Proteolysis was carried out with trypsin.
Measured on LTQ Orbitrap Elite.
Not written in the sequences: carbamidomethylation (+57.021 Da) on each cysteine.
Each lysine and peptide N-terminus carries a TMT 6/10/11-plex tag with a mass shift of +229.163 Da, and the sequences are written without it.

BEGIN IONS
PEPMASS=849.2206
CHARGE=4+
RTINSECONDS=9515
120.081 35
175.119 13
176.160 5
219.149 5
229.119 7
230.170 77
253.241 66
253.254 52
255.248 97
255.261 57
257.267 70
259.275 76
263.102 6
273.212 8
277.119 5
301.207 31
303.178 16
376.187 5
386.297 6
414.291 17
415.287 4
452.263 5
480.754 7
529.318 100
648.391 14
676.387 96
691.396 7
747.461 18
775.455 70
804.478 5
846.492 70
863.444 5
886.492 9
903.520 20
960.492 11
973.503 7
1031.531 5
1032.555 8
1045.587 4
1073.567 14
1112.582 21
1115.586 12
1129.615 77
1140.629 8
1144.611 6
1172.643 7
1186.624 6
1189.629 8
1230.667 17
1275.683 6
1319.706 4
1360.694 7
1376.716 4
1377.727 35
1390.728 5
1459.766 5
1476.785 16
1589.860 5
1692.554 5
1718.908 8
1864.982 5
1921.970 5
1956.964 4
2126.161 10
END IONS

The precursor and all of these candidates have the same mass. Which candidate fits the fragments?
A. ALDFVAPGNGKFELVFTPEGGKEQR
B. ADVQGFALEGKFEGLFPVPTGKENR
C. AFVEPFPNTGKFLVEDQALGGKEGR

Chosen: A (ALDFVAPGNGKFELVFTPEGGKEQR). Matched b and y ions per candidate: 17 for A, 3 for B and 5 for C.

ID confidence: 90%
Matched peaks: imm. F 120.081 | y1 175.119 | internal LD 229.119 | whole tag 230.170 | internal DF 263.102 | a1 273.212 | internal FE 277.119 | b1 301.207 | y2 303.178 | internal LDF 376.187 | a2 386.297 | b2 414.291 | internal GK 415.287 | y6^2 452.263 | b3 529.318 | a4 648.391 | b4 676.387 | internal GKFE 691.396 | a5 747.461 | b5 775.455 | b6 846.492 | y6-17 886.492 | y6 903.520 | y7 1032.555 | y8-17 1112.582 | y8 1129.615 | y16^2 1140.629 | y9 1230.667 | y10-17 1360.694 | y10 1377.727 | y11-17 1459.766 | y11 1476.785 | y13 1718.908